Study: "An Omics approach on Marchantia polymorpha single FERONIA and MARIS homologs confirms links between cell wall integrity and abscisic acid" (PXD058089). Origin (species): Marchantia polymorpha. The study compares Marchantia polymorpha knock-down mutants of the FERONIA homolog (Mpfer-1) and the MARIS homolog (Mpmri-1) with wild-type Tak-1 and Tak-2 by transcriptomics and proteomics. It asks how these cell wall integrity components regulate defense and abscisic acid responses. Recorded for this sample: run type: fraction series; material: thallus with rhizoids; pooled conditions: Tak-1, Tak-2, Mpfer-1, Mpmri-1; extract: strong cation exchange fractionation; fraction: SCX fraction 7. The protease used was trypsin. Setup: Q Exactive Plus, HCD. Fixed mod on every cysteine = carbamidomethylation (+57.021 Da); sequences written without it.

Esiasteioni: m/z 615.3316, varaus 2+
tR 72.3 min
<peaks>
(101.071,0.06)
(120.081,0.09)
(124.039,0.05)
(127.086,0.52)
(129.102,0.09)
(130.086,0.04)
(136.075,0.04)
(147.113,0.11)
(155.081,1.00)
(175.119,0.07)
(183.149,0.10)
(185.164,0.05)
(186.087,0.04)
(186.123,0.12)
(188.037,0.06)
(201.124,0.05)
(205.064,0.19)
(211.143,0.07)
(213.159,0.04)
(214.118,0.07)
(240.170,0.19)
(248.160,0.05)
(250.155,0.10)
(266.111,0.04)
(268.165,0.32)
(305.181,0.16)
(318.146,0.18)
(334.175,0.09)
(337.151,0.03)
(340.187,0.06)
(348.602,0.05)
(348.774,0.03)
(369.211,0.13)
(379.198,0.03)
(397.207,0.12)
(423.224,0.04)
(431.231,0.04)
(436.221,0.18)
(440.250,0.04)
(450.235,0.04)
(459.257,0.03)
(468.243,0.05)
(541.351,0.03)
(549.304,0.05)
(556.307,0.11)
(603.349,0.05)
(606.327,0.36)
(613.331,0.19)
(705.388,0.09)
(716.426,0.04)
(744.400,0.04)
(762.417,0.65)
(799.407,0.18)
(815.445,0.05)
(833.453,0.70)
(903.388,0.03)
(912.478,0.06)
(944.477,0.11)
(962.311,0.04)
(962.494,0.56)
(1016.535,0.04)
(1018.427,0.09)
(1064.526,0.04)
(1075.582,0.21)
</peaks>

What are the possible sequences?
1) GPLEAGVGLMGTK - 0.99

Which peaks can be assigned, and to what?
127.086: a2, 129.102: y1-H2O, 130.086: y1-NH3, 147.113: y1, 155.081: b2, 183.149: PL-CO internal, 211.143: PL internal, 214.118: GVG internal, 240.170: a3, 248.160: y2, 250.155: b3-H2O, 268.165: b3, 305.181: y3, 340.187: PLE internal, 369.211: a4, 379.198: b4-H2O, 397.207: b4, 436.221: y4, 440.250: a5, 450.235: b5-H2O, 468.243: b5, 549.304: y5, 606.327: y6, 705.388: y7, 744.400: y8-H2O, 762.417: y8, 815.445: y9-H2O, 833.453: y9, 944.477: y10-H2O, 962.494: y10, 1075.582: y11

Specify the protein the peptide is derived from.
Large ribosomal subunit protein uL3c (AXG93_4491s1200, A0A176WQE3), residues 141 to 153 (not unique: other genes encoding it, 1).

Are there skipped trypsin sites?
No missed sites.